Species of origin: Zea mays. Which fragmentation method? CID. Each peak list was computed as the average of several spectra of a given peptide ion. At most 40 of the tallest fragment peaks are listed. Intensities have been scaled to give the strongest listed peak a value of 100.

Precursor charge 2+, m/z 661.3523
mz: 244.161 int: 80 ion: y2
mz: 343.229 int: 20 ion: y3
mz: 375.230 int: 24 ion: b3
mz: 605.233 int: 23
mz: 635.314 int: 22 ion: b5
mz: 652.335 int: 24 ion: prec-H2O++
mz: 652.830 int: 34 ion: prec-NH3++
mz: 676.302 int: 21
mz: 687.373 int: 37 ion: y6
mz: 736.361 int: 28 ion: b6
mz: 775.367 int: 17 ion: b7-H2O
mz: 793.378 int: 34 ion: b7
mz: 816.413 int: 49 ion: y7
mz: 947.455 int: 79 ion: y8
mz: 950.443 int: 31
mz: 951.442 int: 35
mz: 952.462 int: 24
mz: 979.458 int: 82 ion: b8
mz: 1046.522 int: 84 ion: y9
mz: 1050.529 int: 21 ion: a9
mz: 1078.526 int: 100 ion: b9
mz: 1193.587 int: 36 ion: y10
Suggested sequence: KFVMETGWVPK
Match confidence: 99%
Modified residues: none; Molecular formula: C63H96N14O15S; Intensity explained: 85%; Cleavages seen: 9 of 10; Order not shown by the fragments: P10-K11